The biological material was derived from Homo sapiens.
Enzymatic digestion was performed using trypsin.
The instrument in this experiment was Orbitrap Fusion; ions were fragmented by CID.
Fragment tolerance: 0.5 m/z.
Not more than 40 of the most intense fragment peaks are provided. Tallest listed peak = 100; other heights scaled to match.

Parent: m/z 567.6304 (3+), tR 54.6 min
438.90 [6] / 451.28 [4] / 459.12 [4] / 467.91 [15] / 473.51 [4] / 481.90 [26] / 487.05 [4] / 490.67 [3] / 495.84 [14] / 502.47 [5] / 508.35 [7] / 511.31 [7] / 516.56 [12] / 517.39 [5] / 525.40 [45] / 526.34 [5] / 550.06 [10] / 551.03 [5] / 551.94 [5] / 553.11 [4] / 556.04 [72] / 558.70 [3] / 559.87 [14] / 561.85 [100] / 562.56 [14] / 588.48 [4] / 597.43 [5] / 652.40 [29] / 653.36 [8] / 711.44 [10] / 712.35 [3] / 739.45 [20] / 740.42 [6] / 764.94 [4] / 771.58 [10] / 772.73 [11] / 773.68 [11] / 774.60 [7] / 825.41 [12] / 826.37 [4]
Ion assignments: 451.28 -> y1 | 508.35 -> y2 | 652.40 -> y4 | 739.45 -> y5 | 438.90 -> y6^2 | 495.84 -> y7^2 | 711.44 -> b3 | 825.41 -> b4 | 481.90 -> b5^2 | 525.40 -> b6^2 | 597.43 -> b8^2 | 559.87 -> b7-H2O^2 | 561.85 -> parent-H2O^3 | 653.36 -> y4+i | 712.35 -> b3+i | 740.42 -> y5+i | 826.37 -> b4+i
Proposed peptide: (tmtpro)-NYENHSSGGK(tmtpro)
Probability: 0.99
PTMs: a TMTpro tag on the N-terminus and a TMTpro tag on K10
Precursor error: -4.8 ppm
Intensity explained: 58%
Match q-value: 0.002
Species: Homo sapiens
Precursor neutral mass: 1699.869 Da